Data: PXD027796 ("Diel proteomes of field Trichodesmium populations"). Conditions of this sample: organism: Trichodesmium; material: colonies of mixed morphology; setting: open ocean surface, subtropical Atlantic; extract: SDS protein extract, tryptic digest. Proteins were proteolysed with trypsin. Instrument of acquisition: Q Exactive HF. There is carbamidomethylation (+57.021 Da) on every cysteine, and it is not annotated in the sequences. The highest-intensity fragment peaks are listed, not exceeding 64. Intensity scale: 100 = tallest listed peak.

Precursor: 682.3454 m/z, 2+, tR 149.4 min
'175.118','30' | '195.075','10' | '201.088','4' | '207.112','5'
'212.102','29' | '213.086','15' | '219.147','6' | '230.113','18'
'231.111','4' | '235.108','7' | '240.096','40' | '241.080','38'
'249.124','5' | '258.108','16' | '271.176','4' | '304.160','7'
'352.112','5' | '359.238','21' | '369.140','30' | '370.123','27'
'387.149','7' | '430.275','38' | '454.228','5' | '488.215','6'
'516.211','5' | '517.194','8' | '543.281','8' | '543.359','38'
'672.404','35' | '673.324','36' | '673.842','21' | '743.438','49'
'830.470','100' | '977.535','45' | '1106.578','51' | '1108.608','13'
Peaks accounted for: 175.12: y(1) | 359.24: y(3) | 430.28: y(4) | 543.36: y(5) | 672.40: y(6) | 743.44: y(7) | 830.47: y(8) | 977.54: y(9) | 1106.58: y(10) | 258.11: b(2) | 387.15: b(3) | 271.18: y(2)-NH3 | 240.10: b(2)-H2O | 241.08: b(2)-NH3 | 369.14: b(3)-H2O | 370.12: b(3)-NH3 | 516.21: b(4)-H2O | 517.19: b(4)-NH3 | 230.11: a(2) | 201.09: int. AE | 207.11: int. FS-CO | 235.11: int. FS
Candidates:
#1 QEEFSAELAALR: secure, 99%
Calculated mass: 1362.6779 Da
Precursor mass error: -1.2 ppm
Share of listed intensity explained: 78%
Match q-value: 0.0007
Observed mass: 1362.676 Da